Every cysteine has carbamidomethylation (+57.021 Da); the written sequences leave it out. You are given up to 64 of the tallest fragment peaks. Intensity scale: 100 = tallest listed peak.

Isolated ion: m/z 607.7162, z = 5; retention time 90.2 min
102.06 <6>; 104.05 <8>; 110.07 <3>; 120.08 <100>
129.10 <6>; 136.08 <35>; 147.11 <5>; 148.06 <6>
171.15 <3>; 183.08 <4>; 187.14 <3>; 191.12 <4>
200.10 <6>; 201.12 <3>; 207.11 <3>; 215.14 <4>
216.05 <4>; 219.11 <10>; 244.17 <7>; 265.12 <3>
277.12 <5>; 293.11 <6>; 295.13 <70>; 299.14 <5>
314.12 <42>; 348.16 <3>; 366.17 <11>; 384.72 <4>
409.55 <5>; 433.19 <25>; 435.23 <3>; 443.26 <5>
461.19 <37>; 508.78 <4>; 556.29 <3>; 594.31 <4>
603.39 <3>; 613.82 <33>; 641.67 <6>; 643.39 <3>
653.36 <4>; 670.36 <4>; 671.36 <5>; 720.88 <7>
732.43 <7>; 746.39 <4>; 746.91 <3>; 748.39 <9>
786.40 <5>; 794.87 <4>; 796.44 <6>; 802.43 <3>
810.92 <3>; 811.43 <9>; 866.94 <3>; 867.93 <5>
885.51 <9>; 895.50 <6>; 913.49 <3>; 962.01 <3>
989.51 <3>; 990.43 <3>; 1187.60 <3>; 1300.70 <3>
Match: VVIHSPYVYEIYMTLPSENKHVYPR
Confidence: 0.90
Elemental formula: C142H212N34O38S; Theoretical neutral mass: 3033.5422 Da; Cleavages seen: 11 of 24; Protein match: Acyl-coenzyme A diphosphatase NUDT19 (Nudt19, P11930); Location: 321-345; Species: Mus musculus; Observed mass: 3033.545 Da; Order not fixed by the main ion series: V1-Y7, Y9-E10, P16-E18, N19-K20, H21-V22, Y23-R25
Explained peaks:
m/z 102.06: E immonium
m/z 104.05: M immonium
m/z 110.07: H immonium
m/z 136.08: Y immonium
m/z 171.15: a2
m/z 348.16: int. SPY
m/z 409.55: y10 3+
m/z 435.23: y3
m/z 556.29: y9-H2O 2+
m/z 594.31: b10 2+
m/z 613.82: y10 2+
m/z 670.36: y11 2+
m/z 671.36: y5
m/z 720.88: y12 2+
m/z 786.40: y13 2+
m/z 796.44: b7
m/z 867.93: y14 2+
m/z 895.50: b8
m/z 913.49: y7
m/z 1187.60: b10
m/z 1300.70: b11

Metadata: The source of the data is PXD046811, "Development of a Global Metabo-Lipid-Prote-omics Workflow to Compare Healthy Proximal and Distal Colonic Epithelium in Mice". The biological source of the sample is Mus musculus. Recorded for this sample: genotype: wild type; health: healthy. Protein digestion was performed with trypsin. Acquisition details: instrument Q Exactive HF-X, fragmentation HCD.